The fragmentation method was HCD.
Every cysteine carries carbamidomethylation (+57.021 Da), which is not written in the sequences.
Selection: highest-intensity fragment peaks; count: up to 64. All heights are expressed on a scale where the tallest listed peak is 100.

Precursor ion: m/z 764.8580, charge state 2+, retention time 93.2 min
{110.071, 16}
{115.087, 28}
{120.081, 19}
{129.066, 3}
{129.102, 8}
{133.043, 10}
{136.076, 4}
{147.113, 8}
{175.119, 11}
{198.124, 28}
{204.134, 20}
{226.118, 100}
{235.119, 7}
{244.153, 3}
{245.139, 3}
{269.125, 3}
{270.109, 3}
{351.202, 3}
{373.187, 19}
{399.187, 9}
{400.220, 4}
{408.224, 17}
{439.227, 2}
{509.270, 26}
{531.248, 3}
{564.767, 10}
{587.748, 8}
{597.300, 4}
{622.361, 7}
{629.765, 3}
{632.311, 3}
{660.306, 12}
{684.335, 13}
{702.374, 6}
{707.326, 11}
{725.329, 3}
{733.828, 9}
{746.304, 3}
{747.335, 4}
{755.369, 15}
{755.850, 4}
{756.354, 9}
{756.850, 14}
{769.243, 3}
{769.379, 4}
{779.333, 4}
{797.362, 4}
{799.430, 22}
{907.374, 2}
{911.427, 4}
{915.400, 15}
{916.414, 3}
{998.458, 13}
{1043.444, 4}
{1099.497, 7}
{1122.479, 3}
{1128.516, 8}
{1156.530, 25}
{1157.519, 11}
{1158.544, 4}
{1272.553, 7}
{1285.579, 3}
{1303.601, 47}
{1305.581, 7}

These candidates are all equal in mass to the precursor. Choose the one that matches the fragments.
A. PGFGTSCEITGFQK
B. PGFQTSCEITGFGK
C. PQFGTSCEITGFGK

PQFGTSCEITGFGK, candidate C. Count of matched b and y ions: 1 for A, 11 for B and 15 for C.

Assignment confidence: near certain
Peak assignments:
F immonium: 120.081
y1-H2O: 129.102
C(cam) immonium: 133.043
y1: 147.113
a2: 198.124
y2: 204.134
b2: 226.118
y3: 351.202
b3: 373.187
y4: 408.224
y5: 509.270
b5: 531.248
y6: 622.361
y13-H2O++: 707.326
p-H2O++: 755.850
p-NH3++: 756.354
p-NH3++ iso1: 756.850
b8: 907.374
y8: 911.427
y9: 998.458
y10: 1099.497
y11: 1156.530
y12-H2O: 1285.579
y12: 1303.601